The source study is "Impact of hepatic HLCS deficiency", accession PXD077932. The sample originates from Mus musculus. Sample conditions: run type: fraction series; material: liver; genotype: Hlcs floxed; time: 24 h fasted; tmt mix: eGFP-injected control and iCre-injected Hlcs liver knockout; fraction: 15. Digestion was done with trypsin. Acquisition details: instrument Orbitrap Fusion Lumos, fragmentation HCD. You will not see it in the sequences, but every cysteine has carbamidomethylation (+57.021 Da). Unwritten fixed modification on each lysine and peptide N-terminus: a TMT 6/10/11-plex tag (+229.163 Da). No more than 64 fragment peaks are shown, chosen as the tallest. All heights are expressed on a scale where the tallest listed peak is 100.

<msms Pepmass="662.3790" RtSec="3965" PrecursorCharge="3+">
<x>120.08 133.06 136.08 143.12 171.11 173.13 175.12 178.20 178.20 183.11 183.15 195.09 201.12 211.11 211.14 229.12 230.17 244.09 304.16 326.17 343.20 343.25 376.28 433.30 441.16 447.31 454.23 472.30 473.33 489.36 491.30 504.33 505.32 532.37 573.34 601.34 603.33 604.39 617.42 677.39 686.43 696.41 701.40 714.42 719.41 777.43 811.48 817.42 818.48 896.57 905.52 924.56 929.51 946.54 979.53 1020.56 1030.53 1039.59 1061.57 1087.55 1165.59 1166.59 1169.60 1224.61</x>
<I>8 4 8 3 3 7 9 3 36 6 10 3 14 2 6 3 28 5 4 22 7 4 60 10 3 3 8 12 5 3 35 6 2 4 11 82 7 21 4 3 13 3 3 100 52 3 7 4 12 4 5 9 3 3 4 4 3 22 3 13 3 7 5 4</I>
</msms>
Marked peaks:
- y1, 376.28
- y2, 491.30
- y3, 604.39
- y4, 719.41
- y5, 818.48
- y6, 946.54
- y7, 1061.57
- b1, 343.25
- b2, 472.30
- b3, 601.34
- b4, 714.42
- b5, 811.48
- b6, 924.56
- b7, 1039.59
- y4-H2O, 701.40
- y6-NH3, 929.51
- b4-H2O, 696.41
- a3, 573.34
- a4, 686.43
- a6, 896.57
- internal IP-CO, 183.15
- internal LD-CO, 201.12
- internal IP, 211.14
- internal LD, 229.12
- internal DQ, 244.09
- internal PLD, 326.17
- internal PLDQ, 454.23
- tag ion, 230.17
Rank 1: IEEIPLDQVDIDK
ID confidence: 99%
Modifications: only the fixed ones
Molecular formula: C83[13C]8H151N17[15N]2O29
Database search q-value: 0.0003
Taxon: Mus musculus
Observed mass: 1984.115 Da